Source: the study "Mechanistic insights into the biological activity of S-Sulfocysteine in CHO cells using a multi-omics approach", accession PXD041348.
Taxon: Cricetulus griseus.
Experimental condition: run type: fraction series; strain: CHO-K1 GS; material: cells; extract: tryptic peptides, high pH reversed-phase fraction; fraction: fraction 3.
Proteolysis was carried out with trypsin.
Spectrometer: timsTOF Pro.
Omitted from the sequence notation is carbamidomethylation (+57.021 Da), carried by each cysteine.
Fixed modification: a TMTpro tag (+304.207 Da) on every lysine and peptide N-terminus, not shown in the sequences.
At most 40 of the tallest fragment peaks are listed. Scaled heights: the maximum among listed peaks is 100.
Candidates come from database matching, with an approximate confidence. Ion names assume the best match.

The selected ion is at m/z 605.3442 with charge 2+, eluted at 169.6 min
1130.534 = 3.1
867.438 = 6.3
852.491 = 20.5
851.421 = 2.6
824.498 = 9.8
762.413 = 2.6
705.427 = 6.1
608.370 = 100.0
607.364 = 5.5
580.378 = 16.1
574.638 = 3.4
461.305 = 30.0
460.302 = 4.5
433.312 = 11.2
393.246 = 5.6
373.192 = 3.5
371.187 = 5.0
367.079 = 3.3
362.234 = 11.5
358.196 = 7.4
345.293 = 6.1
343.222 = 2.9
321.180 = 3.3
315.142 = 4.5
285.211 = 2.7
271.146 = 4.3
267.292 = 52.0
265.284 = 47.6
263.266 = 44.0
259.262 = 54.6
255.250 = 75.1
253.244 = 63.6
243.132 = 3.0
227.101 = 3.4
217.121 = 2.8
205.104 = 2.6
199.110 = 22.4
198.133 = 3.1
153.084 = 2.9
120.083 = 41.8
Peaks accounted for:
- y3+, 358.20
- b1+, 362.23
- b2+, 461.31
- b3+, 608.37
- b4+, 705.43
- b5+, 852.49
- y2-H2O+, 243.13
- a2+, 433.31
- a3+, 580.38
- a5+, 824.50
Call: GVFPFPEI
Confidence: 95%
Modifications: only the fixed ones | Formula: C54[13C]7H89N9[15N]2O14 | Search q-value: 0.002 | Neutral mass: 1208.674 Da | Peptide ends: one end was not made by the enzyme | Order taken from the database: P6-I8